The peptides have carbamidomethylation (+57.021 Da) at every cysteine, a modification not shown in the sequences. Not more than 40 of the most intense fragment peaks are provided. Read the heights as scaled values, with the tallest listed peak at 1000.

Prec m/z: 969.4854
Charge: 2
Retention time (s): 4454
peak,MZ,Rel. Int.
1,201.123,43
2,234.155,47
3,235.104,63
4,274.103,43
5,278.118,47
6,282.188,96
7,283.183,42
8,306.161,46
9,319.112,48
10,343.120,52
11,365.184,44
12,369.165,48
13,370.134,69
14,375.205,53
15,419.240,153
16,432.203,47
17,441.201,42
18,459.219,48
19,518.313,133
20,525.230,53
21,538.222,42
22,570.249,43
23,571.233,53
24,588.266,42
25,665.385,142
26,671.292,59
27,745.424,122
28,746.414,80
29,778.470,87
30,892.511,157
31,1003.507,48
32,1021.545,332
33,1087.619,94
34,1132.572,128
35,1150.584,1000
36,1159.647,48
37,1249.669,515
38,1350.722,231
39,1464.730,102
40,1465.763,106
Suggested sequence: LSTGDNTVEENLFVLMR (confidence 50%); or LSTGDNTVEENIFVLMR (confidence 50%)
Leucine and isoleucine cannot be told apart here.
Precursor neutral mass: 1936.956 Da
Ion assignments, assuming the first: 201.123 = b2, 274.103 = internal TGD, 306.161 = y2, 375.205 = internal NLF, 419.240 = y3, 518.313 = y4, 570.249 = b6-H2O, 571.233 = b6-NH3, 588.266 = b6, 665.385 = y5, 671.292 = b7-H2O, 778.470 = y6, 892.511 = y7, 1021.545 = y8, 1132.572 = y9-H2O, 1150.584 = y9, 1249.669 = y10, 1350.722 = y11, 1464.730 = y12

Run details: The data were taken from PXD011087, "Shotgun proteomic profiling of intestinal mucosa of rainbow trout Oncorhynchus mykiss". Organism: Oncorhynchus mykiss. Sample details: material: posterior intestinal mucosa; treatment: Yersinia ruckeri biotype 2 (A7959-11) bath exposure; time: 3 days post exposure; extract: FASP tryptic digest. The peptides result from digestion with trypsin. Instrument of acquisition: TripleTOF 5600.